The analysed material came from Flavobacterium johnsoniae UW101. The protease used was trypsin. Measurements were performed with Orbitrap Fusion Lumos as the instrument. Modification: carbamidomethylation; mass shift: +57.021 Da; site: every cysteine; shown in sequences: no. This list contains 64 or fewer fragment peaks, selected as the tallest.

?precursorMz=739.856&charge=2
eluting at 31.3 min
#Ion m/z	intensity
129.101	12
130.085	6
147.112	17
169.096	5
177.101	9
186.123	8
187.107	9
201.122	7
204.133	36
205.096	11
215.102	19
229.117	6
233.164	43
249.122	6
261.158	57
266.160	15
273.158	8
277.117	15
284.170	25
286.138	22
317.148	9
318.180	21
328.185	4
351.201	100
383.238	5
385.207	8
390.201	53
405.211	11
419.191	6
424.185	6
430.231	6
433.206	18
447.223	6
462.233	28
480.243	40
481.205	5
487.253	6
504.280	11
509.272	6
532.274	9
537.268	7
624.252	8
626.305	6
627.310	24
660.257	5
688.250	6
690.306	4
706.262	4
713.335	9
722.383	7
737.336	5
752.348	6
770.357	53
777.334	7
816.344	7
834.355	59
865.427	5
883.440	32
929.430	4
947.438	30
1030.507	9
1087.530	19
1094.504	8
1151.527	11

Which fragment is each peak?
147.112 y1 +K
284.170 y2 +H
383.238 y3 +V
690.306 y5 +CM[+15.9949]
777.334 y6 +S
834.355 y7 +G
947.438 y8 +I
1094.504 y9 +F
1151.527 y10 +G
215.102 b2 +VD
328.185 b3 +L
385.207 b4 +G
532.274 b5 +F
129.101 y1-H2O
130.085 y1-NH3
266.160 y2-H2O
626.305 y5-CH4SO
713.335 y6-CH4SO
770.357 y7-CH4SO
816.344 y7-H2O
883.440 y8-CH4SO
929.430 y8-H2O
1030.507 y9-CH4SO
1087.530 y10-CH4SO
187.107 a2
504.280 a5
286.138 int. DLG
318.180 int. LGF
405.211 int. FIGS
433.206 int. DLGF

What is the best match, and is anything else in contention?
VDLGFIGSCM[+15.9949]VHK, probability 99%

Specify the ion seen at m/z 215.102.
m/z 215.102 = b2; the first 2 residues (VD), charge 1+.

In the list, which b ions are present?
b2, b3, b4 and b5.

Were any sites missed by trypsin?
No.

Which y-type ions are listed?
y1, y2, y3, y5, y6, y7, y8, y9 and y10.